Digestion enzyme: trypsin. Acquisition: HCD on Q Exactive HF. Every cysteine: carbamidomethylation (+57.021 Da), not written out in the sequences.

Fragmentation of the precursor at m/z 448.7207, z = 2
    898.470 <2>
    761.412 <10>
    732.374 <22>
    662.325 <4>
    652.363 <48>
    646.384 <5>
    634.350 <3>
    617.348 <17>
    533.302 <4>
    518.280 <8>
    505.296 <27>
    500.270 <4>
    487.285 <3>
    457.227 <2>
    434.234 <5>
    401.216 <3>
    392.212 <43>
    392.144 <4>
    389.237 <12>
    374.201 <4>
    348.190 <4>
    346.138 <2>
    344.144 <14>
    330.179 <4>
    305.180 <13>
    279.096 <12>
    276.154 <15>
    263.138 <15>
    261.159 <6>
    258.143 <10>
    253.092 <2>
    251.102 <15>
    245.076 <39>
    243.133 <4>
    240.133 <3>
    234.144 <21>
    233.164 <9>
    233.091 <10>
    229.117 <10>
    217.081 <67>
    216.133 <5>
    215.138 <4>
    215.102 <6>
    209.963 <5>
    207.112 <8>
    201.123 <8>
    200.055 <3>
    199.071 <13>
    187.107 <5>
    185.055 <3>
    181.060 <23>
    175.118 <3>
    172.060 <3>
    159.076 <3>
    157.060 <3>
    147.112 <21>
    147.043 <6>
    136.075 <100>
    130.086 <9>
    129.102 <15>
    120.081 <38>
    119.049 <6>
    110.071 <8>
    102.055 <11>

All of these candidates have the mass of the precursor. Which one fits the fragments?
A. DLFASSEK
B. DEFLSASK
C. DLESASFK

B, i.e. DEFLSASK. Matching b and y ions: 3 for A, 8 for B and 2 for C.

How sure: 0.99
Fragment annotation: 102.06 imm E, 120.08 imm F, 129.10 y1-H2O, 130.09 y1-NH3, 147.11 y1, 159.08 int(SA), 201.12 int(LS), 216.13 y2-H2O, 217.08 a2, 233.16 int(FL-CO), 234.14 y2, 245.08 b2, 261.16 int(FL), 305.18 y3, 330.18 int(FLS-H2O), 348.19 int(FLS), 374.20 y4-H2O, 392.14 b3, 392.21 y4, 487.29 y5-H2O, 505.30 y5, 634.35 y6-H2O, 652.36 y6